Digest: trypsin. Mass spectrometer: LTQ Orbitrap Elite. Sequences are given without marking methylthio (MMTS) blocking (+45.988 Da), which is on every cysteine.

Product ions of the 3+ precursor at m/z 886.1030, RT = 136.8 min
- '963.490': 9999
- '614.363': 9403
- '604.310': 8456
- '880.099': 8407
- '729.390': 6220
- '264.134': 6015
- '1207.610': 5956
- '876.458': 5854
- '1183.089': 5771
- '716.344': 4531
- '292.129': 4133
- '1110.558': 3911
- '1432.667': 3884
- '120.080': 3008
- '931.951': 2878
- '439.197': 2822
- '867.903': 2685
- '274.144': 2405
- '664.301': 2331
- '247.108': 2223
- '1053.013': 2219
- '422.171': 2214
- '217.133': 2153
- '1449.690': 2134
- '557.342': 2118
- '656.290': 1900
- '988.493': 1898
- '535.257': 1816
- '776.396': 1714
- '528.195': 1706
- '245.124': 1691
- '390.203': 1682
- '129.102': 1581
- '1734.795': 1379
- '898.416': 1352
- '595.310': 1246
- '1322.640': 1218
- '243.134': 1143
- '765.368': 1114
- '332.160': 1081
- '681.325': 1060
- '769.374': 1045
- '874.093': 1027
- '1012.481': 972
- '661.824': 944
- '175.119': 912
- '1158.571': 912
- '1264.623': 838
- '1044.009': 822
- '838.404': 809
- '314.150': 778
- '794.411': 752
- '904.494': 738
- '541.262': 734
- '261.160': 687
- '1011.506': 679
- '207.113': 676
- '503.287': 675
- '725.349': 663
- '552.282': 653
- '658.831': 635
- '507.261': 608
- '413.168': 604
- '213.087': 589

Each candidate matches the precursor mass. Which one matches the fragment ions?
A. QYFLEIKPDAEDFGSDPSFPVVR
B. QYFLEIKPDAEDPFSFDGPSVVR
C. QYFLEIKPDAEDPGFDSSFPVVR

B fits best. Matching the b and y ions to the spectrum gives 19 for A, 25 for B and 20 for C.

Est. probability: 99%
Annotation: [(175.119, "y1"), (557.342, "y5"), (614.363, "y6"), (729.390, "y7"), (876.458, "y8"), (963.490, "y9"), (1110.558, "y10"), (1207.610, "y11"), (604.310, "y11(2+)"), (1322.640, "y12"), (661.824, "y12(2+)"), (1734.795, "y16"), (867.903, "y16(2+)"), (931.951, "y17(2+)"), (988.493, "y18(2+)"), (1053.013, "y19(2+)"), (1183.089, "y21(2+)"), (1264.623, "y22(2+)"), (292.129, "b2"), (439.197, "b3"), (552.282, "b4"), (681.325, "b5"), (794.411, "b6"), (1449.690, "b12"), (725.349, "b12(2+)"), (595.310, "y11-H2O(2+)"), (1044.009, "y19-H2O(2+)"), (422.171, "b3-NH3"), (535.257, "b4-NH3"), (664.301, "b5-NH3"), (776.396, "b6-H2O"), (904.494, "b7-H2O"), (658.831, "b11-H2O(2+)"), (1432.667, "b12-NH3"), (716.344, "b12-H2O(2+)"), (765.368, "b13-NH3(2+)"), (838.404, "b14-H2O(2+)"), (264.134, "a2"), (880.099, "precursor-H2O(3+)"), (213.087, "internal-PD"), (243.134, "internal-LE"), (261.160, "internal-FL"), (314.150, "internal-PFS-H2O"), (332.160, "internal-PFS"), (390.203, "internal-FLE"), (413.168, "internal-PDAE"), (503.287, "internal-FLEI"), (528.195, "internal-PDAED"), (120.080, "imm F")]